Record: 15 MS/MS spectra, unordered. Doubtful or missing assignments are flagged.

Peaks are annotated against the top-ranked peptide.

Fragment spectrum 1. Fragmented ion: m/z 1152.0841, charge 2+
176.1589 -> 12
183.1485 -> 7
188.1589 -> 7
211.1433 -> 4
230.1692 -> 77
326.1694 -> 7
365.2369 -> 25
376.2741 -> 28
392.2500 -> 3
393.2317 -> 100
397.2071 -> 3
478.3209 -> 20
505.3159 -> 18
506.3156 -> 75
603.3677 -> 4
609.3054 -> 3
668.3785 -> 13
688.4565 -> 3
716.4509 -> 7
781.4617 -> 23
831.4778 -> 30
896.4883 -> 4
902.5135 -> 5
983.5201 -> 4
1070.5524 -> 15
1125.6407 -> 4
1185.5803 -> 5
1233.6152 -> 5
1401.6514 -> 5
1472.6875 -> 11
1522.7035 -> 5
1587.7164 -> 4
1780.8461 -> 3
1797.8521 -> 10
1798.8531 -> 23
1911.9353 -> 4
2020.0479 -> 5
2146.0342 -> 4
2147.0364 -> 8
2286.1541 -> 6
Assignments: y1+ +K[TMT6plex] (376.2741), y2+ +E (505.3159), y3+ +Y (668.3785), y4+ +L (781.4617), y5+ +D (896.4883), y6+ +S (983.5201), y7+ +S (1070.5524), y8+ +D (1185.5803), y10+ +SE (1401.6514), y11+ +A (1472.6875), y12+ +D (1587.7164), y14+ +PI (1797.8521), b1+ +[TMT6plex]-Y (393.2317), b2+ +L (506.3156), b3+ +P (603.3677), b4+ +I (716.4509), b5+ +D (831.4778), b6+ +A (902.5135), b9+ +SED (1233.6152), b12+ +SSD (1522.7035), b14+ +LY (1798.8531), b14-H2O+ (1780.8461), a1+ (365.2369), a2+ (478.3209), a4+ (688.4565), internal LP-CO (183.1485), internal LP (211.1433), internal PID (326.1694), internal PIDA (397.2071), whole tag (230.1692)
Leading candidate: [TMT6plex]-YLPIDASEDSSDLYEK[TMT6plex] (confidence 99%)
Species: Nematostella vectensis | Stretches of unproven order: S7-E8

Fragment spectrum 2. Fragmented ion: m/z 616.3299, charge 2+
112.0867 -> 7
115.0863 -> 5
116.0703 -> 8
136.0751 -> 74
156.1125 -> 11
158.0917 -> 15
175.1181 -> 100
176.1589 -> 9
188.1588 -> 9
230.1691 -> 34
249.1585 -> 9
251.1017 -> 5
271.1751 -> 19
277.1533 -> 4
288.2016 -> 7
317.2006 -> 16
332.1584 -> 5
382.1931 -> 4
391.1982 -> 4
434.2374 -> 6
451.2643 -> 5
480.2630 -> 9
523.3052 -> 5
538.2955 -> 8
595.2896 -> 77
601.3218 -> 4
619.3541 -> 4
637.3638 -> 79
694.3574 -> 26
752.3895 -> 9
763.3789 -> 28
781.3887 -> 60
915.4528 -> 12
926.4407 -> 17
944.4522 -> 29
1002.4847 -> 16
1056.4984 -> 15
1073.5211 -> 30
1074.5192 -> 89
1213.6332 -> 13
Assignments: y1+ +R (175.1181), y2+ +I (288.2016), y3+ +Y (451.2643), y4+ +S (538.2955), y5+ +V (637.3638), y6+ +D (752.3895), y7+ +Y (915.4528), b1+ +[TMT6plex]-S (317.2006), b2+ +Y (480.2630), b3+ +D (595.2896), b4+ +V (694.3574), b5+ +S (781.3887), b6+ +Y (944.4522), y1-NH3+ (158.0917), y2-NH3+ (271.1751), y3-NH3+ (434.2374), y5-H2O+ (619.3541), b5-H2O+ (763.3789), b6-H2O+ (926.4407), internal YI-CO (249.1585), internal SY (251.1017), internal YI (277.1533), Imm-R-NH3 (112.0867), Imm-Y (136.0751), whole tag (230.1691)
Leading candidate: [TMT6plex]-SYDVSYIR (confidence 99%)
Species: Nematostella vectensis | Stretches of unproven order: none

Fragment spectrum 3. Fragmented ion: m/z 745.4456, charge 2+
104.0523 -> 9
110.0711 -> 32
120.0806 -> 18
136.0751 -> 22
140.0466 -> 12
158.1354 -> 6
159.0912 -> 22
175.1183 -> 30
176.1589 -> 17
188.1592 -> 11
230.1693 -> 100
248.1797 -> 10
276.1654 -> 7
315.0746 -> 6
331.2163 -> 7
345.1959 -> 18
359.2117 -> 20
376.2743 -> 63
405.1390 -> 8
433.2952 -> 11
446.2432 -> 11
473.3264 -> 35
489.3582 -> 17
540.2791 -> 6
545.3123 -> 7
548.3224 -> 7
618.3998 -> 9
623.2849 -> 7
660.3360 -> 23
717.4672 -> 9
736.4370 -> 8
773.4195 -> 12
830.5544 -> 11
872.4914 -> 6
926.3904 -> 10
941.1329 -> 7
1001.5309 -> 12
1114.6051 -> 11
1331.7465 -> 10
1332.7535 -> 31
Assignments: y1+ +K[TMT6plex] (376.2743), y2+ +I (489.3582), y3+ +E (618.3998), y4+ +V (717.4672), y5+ +L (830.5544), b2+ +[TMT6plex]-SE (446.2432), b3+ +V (545.3123), b4+ +D (660.3360), b5+ +L (773.4195), b6+ +V (872.4914), b7+ +E (1001.5309), b8+ +I (1114.6051), parent-H2O++ (736.4370), whole tag (230.1693)
Leading candidate: [TMT6plex]-SEVDLVEIK[TMT6plex] (confidence 98%)
Species: Nematostella vectensis | Stretches of unproven order: S1-E2

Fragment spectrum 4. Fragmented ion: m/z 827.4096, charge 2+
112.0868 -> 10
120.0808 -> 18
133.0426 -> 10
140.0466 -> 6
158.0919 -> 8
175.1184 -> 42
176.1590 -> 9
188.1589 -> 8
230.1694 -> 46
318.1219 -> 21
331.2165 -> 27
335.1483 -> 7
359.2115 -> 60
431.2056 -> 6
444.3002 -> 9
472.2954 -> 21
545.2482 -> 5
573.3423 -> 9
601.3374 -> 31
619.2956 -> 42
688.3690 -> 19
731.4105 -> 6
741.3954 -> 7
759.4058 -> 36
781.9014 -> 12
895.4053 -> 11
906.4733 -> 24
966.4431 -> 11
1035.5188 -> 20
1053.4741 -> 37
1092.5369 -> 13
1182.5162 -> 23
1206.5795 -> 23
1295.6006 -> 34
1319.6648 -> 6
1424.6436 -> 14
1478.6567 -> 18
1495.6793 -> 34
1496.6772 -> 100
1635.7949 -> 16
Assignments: y1+ +R (175.1184), y2+ +C[Carbamidomethyl] (335.1483), y5+ +GNL (619.2956), y7+ +FE (895.4053), y8+ +A (966.4431), y9+ +S (1053.4741), y10+ +E (1182.5162), y11+ +L (1295.6006), b1+ +[TMT6plex]-E (359.2115), b2+ +L (472.2954), b3+ +E (601.3374), b4+ +S (688.3690), b5+ +A (759.4058), b6+ +F (906.4733), b7+ +E (1035.5188), b8+ +G (1092.5369), b9+ +N (1206.5795), b10+ +L (1319.6648), y1-NH3+ (158.0919), y2-NH3+ (318.1219), y3-NH3+ (431.2056), y4-NH3+ (545.2482), b5-H2O+ (741.3954), a1+ (331.2165), a2+ (444.3002), a3+ (573.3423), a5+ (731.4105), Imm-R-NH3 (112.0868), Imm-F (120.0808), Imm-C(cam) (133.0426), whole tag (230.1694)
Leading candidate: [TMT6plex]-ELESAFEGNLC[Carbamidomethyl]R (confidence 99%)
Species: Nematostella vectensis | Stretches of unproven order: none

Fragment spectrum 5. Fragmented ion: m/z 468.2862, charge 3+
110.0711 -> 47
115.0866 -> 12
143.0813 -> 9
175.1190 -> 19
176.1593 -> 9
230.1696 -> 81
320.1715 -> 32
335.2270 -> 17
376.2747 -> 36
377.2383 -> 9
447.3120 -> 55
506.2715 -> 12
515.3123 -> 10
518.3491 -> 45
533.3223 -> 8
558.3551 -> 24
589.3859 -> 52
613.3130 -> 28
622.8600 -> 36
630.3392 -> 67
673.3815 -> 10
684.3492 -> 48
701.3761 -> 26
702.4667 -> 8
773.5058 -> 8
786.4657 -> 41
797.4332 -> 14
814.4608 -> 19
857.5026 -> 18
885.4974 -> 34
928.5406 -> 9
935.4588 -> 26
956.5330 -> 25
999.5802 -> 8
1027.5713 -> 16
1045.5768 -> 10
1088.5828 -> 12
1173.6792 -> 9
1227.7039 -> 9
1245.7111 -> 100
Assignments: y1+ +K[TMT6plex] (376.2747), y2+ +A (447.3120), y3+ +A (518.3491), y4+ +A (589.3859), y5+ +I (702.4667), y6+ +A (773.5058), b2+ +[TMT6plex]-ER (515.3123), b3+ +D (630.3392), b4+ +A (701.3761), b5+ +I (814.4608), b6+ +A (885.4974), b7+ +A (956.5330), b8+ +A (1027.5713), b3-NH3+ (613.3130), b4-NH3+ (684.3492), b5-NH3+ (797.4332), a4+ (673.3815), a5+ (786.4657), a6+ (857.5026), a7+ (928.5406), a8+ (999.5802), internal AA-CO (115.0866), internal AA (143.0813), whole tag (230.1696)
Leading candidate: [TMT6plex]-ERDAIAAAK[TMT6plex] (confidence 95%)
Species: Nematostella vectensis | Stretches of unproven order: E1-R2

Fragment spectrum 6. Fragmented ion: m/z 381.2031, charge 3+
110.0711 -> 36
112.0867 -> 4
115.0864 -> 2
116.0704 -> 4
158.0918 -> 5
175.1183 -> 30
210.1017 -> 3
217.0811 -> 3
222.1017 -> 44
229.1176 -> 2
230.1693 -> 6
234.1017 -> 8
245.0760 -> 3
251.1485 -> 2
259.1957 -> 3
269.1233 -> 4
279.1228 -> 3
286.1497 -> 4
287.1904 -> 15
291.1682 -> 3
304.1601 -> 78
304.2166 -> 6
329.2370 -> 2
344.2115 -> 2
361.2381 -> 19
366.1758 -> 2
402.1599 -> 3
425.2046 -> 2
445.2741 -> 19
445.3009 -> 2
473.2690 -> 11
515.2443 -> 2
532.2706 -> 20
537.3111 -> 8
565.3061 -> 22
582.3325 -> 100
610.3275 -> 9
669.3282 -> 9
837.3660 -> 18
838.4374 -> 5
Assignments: y1+ +R (175.1183), y2+ +E (304.1601), y4+ +LD (532.2706), y5+ +H (669.3282), b1+ +[TMT6plex]-G (287.1904), b2+ +W (473.2690), b3+ +H (610.3275), b5+ +LD (838.4374), y1-NH3+ (158.0918), y2-H2O+ (286.1497), y3-NH3+ (402.1599), y4-NH3+ (515.2443), a1+ (259.1957), a2+ (445.2741), a3+ (582.3325), internal DE-CO (217.0811), internal LD (229.1176), internal DE (245.0760), internal HL (251.1485), internal HLD (366.1758), Imm-H (110.0711), Imm-R-NH3 (112.0867), whole tag (230.1693)
Leading candidate: [TMT6plex]-GWHLDER (confidence 99%)
Species: Nematostella vectensis | Stretches of unproven order: L4-D5

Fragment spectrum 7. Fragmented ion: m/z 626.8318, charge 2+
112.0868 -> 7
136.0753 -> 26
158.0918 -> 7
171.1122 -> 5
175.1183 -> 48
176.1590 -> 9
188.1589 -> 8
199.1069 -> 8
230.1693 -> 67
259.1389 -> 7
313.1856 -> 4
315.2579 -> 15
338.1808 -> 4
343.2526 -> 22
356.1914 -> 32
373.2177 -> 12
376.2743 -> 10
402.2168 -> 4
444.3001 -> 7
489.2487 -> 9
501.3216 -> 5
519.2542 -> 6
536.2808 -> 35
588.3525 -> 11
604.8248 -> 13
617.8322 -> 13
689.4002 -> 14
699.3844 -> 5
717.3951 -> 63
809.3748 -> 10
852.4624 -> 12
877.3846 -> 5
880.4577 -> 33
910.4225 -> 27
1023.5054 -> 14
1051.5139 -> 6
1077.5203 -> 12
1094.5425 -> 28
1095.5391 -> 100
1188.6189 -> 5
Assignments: y1+ +K[TMT6plex] (376.2743), b3+ +[TMT6plex]-SGD (489.2487), b6+ +WSD (877.3846), parent-H2O++ (617.8322), whole tag (230.1693)
Leading candidate: [TMT6plex]-SGDWSDK[TMT6plex] (confidence 45%); something unlisted (confidence 55%)

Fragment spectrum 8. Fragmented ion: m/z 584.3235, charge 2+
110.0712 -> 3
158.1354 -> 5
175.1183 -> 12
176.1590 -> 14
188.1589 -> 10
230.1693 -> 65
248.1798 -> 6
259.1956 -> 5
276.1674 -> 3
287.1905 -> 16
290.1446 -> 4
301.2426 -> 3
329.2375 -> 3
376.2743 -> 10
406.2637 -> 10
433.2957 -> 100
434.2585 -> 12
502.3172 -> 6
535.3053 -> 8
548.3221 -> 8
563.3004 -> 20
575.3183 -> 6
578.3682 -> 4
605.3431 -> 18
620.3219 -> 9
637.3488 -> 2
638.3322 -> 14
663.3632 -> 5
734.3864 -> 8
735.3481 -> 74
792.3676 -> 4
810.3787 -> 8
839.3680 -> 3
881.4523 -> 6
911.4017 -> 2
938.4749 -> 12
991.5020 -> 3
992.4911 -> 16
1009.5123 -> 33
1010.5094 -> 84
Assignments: y1+ +K[TMT6plex] (376.2743), y2+ +G (433.2957), y3+ +D (548.3221), y4+ +G (605.3431), y5+ +E (734.3864), y6+ +F (881.4523), b1+ +[TMT6plex]-G (287.1905), b2+ +F (434.2585), b3+ +E (563.3004), b4+ +G (620.3219), b5+ +D (735.3481), b6+ +G (792.3676), a1+ (259.1956), a2+ (406.2637), a3+ (535.3053), parent-H2O++ (575.3183), whole tag (230.1693)
Leading candidate: [TMT6plex]-GFEGDGK[TMT6plex] (confidence 99%)
Species: Nematostella vectensis | Stretches of unproven order: none

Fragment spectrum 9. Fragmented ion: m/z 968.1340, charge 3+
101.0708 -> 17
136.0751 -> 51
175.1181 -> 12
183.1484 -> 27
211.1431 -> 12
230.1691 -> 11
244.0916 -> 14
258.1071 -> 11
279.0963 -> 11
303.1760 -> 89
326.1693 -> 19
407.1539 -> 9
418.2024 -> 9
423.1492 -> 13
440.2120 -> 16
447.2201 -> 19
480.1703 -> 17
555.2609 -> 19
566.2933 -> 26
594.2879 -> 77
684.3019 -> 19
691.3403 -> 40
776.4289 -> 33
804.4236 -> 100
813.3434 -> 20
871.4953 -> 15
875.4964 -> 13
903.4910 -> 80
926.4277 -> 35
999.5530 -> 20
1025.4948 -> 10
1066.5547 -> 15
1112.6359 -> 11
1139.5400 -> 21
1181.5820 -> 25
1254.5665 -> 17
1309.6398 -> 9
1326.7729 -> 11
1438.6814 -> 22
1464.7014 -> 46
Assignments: y1+ +R (175.1181), y2+ +Q (303.1760), y3+ +D (418.2024), y4+ +H (555.2609), y5+ +E (684.3019), y6+ +E (813.3434), y7+ +L (926.4277), y8+ +V (1025.4948), y9+ +N (1139.5400), y10+ +D (1254.5665), y12+ +PL (1464.7014), b2+ +[TMT6plex]-GC[Carbamidomethyl] (447.2201), b3+ +F (594.2879), b4+ +P (691.3403), b5+ +I (804.4236), b6+ +V (903.4910), b7+ +Y (1066.5547), b8+ +D (1181.5820), b9+ +Q (1309.6398), b10+ +E (1438.6814), a3+ (566.2933), a5+ (776.4289), a6+ (875.4964), internal PI-CO (183.1484), internal PI (211.1431), internal DQ (244.0916), internal QE (258.1071), internal YD (279.0963), internal PLD (326.1693), internal YDQ (407.1539), internal PLDN (440.2120), Imm-Q (101.0708), Imm-Y (136.0751), whole tag (230.1691)
Leading candidate: [TMT6plex]-GC[Carbamidomethyl]FPIVYDQEPLDNVLEEHDQR (confidence 99%)
Species: Nematostella vectensis | Stretches of unproven order: G1-C2, P11-L12

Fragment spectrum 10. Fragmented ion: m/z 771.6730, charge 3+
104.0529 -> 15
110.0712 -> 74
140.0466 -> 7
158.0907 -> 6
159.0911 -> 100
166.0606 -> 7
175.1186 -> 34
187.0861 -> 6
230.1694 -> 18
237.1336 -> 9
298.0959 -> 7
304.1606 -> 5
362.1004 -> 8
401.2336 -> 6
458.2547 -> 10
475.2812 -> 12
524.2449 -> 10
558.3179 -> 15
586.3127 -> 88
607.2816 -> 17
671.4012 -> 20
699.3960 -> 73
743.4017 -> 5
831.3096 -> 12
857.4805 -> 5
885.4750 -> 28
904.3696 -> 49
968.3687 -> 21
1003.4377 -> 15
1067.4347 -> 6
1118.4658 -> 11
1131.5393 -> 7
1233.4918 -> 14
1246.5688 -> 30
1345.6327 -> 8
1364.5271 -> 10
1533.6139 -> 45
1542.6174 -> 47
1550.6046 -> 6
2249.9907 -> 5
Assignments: y1+ +R (175.1186), y2+ +E (304.1606), y4+ +GY (524.2449), y6+ +C[Carbamidomethyl]M[Oxidation] (831.3096), y7+ +H (968.3687), y8+ +V (1067.4347), b2+ +[TMT6plex]-GN (401.2336), b3+ +G (458.2547), b4+ +Q (586.3127), b5+ +I (699.3960), b6+ +W (885.4750), b8+ +MD (1131.5393), b9+ +D (1246.5688), b10+ +V (1345.6327), y1-NH3+ (158.0907), y5-CH4SO+ (607.2816), y7-CH4SO+ (904.3696), y8-CH4SO+ (1003.4377), y9-CH4SO+ (1118.4658), y10-CH4SO+ (1233.4918), y11-CH4SO+ (1364.5271), y12-CH4SO+ (1550.6046), a4+ (558.3179), a5+ (671.4012), a6+ (857.4805), internal VH (237.1336), internal HC[Carbamidomethyl] (298.0959), internal MDD (362.1004), Imm-M (104.0529), Imm-H (110.0712), Imm-W (159.0911), whole tag (230.1694)
Leading candidate: [TMT6plex]-GNGQIWMDDVHC[Carbamidomethyl]M[Oxidation]GYER (confidence 99%)
Stretches of unproven order: G1-N2, M7-D8, C12-M13, G14-Y15

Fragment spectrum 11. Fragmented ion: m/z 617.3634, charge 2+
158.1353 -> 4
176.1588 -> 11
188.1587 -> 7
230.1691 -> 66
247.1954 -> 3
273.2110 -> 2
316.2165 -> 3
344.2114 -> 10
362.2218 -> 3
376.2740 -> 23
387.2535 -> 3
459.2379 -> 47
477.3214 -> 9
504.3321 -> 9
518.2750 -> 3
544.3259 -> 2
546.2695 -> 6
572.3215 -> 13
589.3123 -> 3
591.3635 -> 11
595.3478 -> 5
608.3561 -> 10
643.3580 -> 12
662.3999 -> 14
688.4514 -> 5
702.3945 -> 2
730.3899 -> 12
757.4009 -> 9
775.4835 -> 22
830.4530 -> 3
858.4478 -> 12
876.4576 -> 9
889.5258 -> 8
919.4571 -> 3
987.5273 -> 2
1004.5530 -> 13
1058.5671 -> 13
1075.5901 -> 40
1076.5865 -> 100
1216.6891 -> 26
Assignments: y1+ +K[TMT6plex] (376.2740), y2+ +T (477.3214), y3+ +N (591.3635), y4+ +A (662.3999), y5+ +L (775.4835), b1+ +[TMT6plex]-N (344.2114), b2+ +D (459.2379), b3+ +L (572.3215), b4+ +A (643.3580), b5+ +N (757.4009), b6+ +T (858.4478), a1+ (316.2165), a3+ (544.3259), a6+ (830.4530), parent-H2O++ (608.3561), whole tag (230.1691)
Leading candidate: [TMT6plex]-NDLANTK[TMT6plex] (confidence 99%)
Species: Nematostella vectensis | Stretches of unproven order: none

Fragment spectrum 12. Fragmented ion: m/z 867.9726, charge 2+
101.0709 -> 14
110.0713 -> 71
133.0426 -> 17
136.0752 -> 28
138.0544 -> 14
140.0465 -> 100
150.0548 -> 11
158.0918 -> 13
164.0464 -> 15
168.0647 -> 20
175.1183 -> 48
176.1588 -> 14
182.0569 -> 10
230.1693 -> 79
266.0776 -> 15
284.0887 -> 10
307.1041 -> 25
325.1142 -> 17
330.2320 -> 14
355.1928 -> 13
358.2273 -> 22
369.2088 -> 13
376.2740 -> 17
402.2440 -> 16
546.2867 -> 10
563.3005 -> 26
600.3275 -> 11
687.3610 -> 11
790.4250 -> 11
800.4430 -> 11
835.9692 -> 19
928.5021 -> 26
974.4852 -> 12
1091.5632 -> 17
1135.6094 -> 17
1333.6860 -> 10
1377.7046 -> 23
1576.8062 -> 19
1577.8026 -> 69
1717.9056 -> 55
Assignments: y1+ +R (175.1183), y3+ +QV (402.2440), y9+ (1135.6094), y11+ +NQ (1377.7046), b1+ +[TMT6plex]-Q (358.2273), b3+ +NQ (600.3275), b4+ +S (687.3610), b5+ +L (800.4430), b6+ +Q (928.5021), b7+ +Y (1091.5632), b9+ +LE (1333.6860), y1-NH3+ (158.0918), a1+ (330.2320), Imm-Q (101.0709), Imm-Y (136.0752), whole tag (230.1693)
Leading candidate: [TMT6plex]-QNQSLQYLEQVR (confidence 99%)
Species: Nematostella vectensis | Stretches of unproven order: N2-Q3, L8-E9, Q10-V11

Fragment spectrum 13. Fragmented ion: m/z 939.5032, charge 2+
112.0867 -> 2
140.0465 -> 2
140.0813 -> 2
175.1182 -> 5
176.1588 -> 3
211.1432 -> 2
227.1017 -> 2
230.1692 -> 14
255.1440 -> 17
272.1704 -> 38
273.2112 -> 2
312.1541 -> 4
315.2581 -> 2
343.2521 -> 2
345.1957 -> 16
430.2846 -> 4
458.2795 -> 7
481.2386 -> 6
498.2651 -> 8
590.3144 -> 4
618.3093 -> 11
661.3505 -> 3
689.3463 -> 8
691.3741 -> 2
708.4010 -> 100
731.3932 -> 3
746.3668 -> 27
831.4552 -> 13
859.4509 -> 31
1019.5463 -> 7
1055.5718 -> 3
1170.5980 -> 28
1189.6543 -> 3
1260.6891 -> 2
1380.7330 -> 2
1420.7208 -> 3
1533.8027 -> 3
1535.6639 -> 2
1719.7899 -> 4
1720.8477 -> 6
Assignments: y1+ +R (175.1182), y2+ +P (272.1704), y4+ +PE (498.2651), y6+ +PI (708.4010), y9+ +PVD (1019.5463), y11+ +GL (1189.6543), y12+ +A (1260.6891), y13+ +C[Carbamidomethyl] (1420.7208), y14+ +L (1533.8027), b1+ +[TMT6plex]-D (345.1957), b2+ +L (458.2795), b3+ +C[Carbamidomethyl] (618.3093), b4+ +A (689.3463), b5+ +G (746.3668), b6+ +L (859.4509), b8+ +PV (1055.5718), b9+ +D (1170.5980), b11+ +PI (1380.7330), y2-NH3+ (255.1440), y4-NH3+ (481.2386), y6-NH3+ (691.3741), a2+ (430.2846), a3+ (590.3144), a4+ (661.3505), a6+ (831.4552), internal LP (211.1432), internal PE (227.1017), internal PVD (312.1541), Imm-R-NH3 (112.0867), whole tag (230.1692)
Leading candidate: [TMT6plex]-DLC[Carbamidomethyl]AGLPVDPIPEPR (confidence 99%)
Species: Nematostella vectensis | Stretches of unproven order: P7-V8, P10-I11, P12-E13

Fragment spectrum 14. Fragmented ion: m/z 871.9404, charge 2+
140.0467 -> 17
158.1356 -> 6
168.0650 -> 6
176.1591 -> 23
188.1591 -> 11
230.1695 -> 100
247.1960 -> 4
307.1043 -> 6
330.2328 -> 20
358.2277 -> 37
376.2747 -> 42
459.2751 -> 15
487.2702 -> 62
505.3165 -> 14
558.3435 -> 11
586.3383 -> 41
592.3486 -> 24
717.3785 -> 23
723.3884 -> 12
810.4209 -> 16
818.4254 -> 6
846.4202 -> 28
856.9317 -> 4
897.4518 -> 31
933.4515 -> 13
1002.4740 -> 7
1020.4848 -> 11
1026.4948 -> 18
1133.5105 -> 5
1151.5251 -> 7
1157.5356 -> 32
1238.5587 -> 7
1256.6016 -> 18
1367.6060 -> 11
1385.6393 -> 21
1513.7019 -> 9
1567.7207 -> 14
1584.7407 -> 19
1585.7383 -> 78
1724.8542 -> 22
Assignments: y1+ +K[TMT6plex] (376.2747), y2+ +E (505.3165), y3+ +S (592.3486), y4+ +M (723.3884), y5+ +S (810.4209), y6+ +S (897.4518), y7+ +E (1026.4948), y8+ +M (1157.5356), y9+ +V (1256.6016), y10+ +E (1385.6393), b1+ +[TMT6plex]-Q (358.2277), b2+ +E (487.2702), b3+ +V (586.3383), b4+ +M (717.3785), b5+ +E (846.4202), b6+ +S (933.4515), b7+ +S (1020.4848), b8+ +M (1151.5251), b9+ +S (1238.5587), b10+ +E (1367.6060), b7-H2O+ (1002.4740), b8-H2O+ (1133.5105), a1+ (330.2328), a2+ (459.2751), a3+ (558.3435), a5+ (818.4254), whole tag (230.1695)
Leading candidate: [TMT6plex]-QEVMESSMSEK[TMT6plex] (confidence 99%)
Species: Nematostella vectensis | Stretches of unproven order: none

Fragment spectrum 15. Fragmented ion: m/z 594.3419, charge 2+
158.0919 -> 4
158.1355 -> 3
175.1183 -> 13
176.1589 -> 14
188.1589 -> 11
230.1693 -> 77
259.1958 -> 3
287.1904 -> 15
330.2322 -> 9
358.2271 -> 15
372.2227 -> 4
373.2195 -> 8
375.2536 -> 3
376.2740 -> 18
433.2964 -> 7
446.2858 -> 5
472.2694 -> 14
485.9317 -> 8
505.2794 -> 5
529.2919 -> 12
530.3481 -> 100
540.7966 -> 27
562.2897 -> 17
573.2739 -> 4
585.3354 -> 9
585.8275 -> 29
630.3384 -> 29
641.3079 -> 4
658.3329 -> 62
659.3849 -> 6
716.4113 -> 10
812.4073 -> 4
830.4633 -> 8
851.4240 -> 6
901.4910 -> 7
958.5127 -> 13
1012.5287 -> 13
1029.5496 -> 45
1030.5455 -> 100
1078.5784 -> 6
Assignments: y1+ +K[TMT6plex] (376.2740), y2+ +G (433.2964), y3+ +P (530.3481), y4+ +E (659.3849), y5+ +G (716.4113), y7+ +AN (901.4910), b1+ +[TMT6plex]-G (287.1904), b2+ +A (358.2271), b3+ +N (472.2694), b4+ +G (529.2919), b5+ +E (658.3329), b7+ +PG (812.4073), b5-NH3+ (641.3079), a1+ (259.1958), a2+ (330.2322), a5+ (630.3384), parent-H2O++ (585.3354), parent-NH3++ (585.8275), whole tag (230.1693)
Leading candidate: [TMT6plex]-GANGEPGK[TMT6plex] (confidence 99%)
Species: Nematostella vectensis | Stretches of unproven order: none

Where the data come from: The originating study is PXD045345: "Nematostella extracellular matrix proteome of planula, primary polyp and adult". The sample under study is from Nematostella vectensis. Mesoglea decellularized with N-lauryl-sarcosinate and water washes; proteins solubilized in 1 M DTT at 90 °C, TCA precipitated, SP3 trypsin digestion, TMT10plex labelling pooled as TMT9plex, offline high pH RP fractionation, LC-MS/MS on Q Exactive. Proteins were cut into peptides with trypsin. Instrument of acquisition: Q Exactive.